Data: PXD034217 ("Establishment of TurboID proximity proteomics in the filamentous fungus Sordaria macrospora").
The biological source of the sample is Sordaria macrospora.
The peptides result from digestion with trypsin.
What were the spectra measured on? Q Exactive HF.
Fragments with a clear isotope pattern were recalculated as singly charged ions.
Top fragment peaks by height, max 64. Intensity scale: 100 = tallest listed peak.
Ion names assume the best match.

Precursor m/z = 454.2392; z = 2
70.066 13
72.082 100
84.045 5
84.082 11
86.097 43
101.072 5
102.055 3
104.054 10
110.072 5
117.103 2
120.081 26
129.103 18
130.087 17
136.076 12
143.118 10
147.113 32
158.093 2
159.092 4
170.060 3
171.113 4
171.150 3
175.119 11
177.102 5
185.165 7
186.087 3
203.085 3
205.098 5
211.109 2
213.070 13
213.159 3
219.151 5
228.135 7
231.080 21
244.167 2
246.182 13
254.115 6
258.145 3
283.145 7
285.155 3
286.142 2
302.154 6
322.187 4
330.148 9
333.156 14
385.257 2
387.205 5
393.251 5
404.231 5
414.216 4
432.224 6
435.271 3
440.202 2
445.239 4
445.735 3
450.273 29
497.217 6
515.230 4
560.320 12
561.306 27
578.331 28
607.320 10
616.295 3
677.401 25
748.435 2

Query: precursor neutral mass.
906.464 Da, obtained as 2 × (m/z − 1.00728).

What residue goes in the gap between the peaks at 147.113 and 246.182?
The spacing comes out at 99.069. That corresponds to valine (V), residue mass 99.068.

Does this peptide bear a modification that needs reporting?
Affirmative: formylation on the N-terminus.

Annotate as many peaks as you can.
72.082 (imm. V), 84.045 (imm. Q-NH3), 84.082 (imm. K-NH3), 101.072 (imm. Q), 104.054 (imm. M), 120.081 (imm. F), 129.103 (y1-H2O+), 130.087 (y1-NH3+), 143.118 (int AV-CO), 147.113 (y1+), 158.093 (int QG-CO), 171.113 (int AV), 177.102 (int GF-CO), 186.087 (int QG), 203.085 (a2+), 205.098 (int GF), 213.070 (b2-H2O+), 228.135 (int VQ), 231.080 (b2+), 246.182 (y2+), 285.155 (int VQG), 302.154 (a3+), 330.148 (b3+), 333.156 (int QGF), 393.251 (y3+), 432.224 (int VQGF), 440.202 (b4-H2O+), 445.239 (p-H2O++), 450.273 (y4+), 497.217 (b5-H2O+), 515.230 (b5+), 561.306 (y5-NH3+), 578.331 (y5+), 677.401 (y6+), 748.435 (y7+)

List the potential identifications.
{"(fo)-MAVQGFVK": 0.85}

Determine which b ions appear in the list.
b2, b3 and b5.

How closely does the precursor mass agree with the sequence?
Against the calculated m/z of 454.2389, the error is +0.6 ppm.

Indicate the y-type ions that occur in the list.
y1, y2, y3, y4, y5, y6 and y7.